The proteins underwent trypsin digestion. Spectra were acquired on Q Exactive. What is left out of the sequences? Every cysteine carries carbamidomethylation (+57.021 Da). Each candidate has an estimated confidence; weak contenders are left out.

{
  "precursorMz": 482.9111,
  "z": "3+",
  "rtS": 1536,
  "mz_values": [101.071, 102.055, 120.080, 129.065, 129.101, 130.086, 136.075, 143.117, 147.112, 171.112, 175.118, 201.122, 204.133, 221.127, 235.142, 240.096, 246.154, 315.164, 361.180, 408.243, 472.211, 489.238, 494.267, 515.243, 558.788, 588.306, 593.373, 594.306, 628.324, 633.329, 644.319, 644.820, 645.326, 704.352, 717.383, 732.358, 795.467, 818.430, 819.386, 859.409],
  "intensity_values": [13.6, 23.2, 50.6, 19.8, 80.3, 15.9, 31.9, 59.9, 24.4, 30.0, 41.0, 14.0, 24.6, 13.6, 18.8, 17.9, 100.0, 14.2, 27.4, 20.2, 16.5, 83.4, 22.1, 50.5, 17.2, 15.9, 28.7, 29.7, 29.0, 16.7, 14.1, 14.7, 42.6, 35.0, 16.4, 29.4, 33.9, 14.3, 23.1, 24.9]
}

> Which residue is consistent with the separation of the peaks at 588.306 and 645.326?
Observed 57.020, residue mass 57.021, matched to glycine (G).

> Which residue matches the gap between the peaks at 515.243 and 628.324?
With a residue mass of 113.084, leucine or isoleucine (L/I) matches the gap of 113.081.

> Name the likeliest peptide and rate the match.
KGEAELSSGVQDAR (high)

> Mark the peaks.
y2 246.154 | y4 489.238 | b5 515.243 | y6 645.326 | y1 175.118 | y7 732.358 | b6 628.324 | y3 361.180 | b9 859.409 | imm(E) 102.055 | y8 819.386 | y4-NH3 472.211 | y5 588.306 | b3 315.164 | internal LS 201.122 | imm(Q) 101.071

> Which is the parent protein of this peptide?
ADP-ribosylation factor-like 9 (arl9, A0A671UW07), residues 232 to 245.